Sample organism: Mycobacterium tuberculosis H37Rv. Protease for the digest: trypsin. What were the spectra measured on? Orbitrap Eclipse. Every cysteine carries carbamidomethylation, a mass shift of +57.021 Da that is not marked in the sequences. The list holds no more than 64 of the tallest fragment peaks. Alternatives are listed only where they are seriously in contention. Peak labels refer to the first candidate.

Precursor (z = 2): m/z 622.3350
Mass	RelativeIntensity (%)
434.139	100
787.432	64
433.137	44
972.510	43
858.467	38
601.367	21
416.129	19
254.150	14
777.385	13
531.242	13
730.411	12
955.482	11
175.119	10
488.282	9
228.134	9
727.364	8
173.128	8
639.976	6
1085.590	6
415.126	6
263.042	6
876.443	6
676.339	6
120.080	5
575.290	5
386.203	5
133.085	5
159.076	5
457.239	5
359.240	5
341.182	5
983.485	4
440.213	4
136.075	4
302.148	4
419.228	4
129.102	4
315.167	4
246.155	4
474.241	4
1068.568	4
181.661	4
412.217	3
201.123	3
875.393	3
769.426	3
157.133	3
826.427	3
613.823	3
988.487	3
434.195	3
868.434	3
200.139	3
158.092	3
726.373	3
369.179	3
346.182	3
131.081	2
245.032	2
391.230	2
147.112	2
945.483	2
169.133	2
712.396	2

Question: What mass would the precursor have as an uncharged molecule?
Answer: (m/z − 1.00728) × 2 = 1242.655 Da.

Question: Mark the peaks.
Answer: 131.081 a2; 158.092 y1-NH3; 159.076 b2; 173.128 internal-SL-CO; 175.119 y1; 200.139 internal-LN-CO; 201.123 internal-SL; 228.134 internal-LN; 246.155 y2; 254.150 b3-H2O; 315.167 internal-SLN; 359.240 y3; 369.179 b4-NH3; 386.203 b4; 440.213 b5-NH3; 457.239 b5; 488.282 y4; 601.367 y5; 613.823 precursor-NH3²⁺; 712.396 y6-H2O; 730.411 y6; 769.426 y7-H2O; 787.432 y7; 858.467 y8; 955.482 y9-NH3; 972.510 y9; 1068.568 y10-NH3; 1085.590 y10

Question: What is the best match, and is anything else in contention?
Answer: ASLNAGELELAR, probability 99%

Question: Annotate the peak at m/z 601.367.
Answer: Peak at m/z 601.367, assigned y5: the last 5 residues (LELAR), charge 1+.

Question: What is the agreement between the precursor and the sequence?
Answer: Expected m/z 622.3357; deviation -1.1 ppm.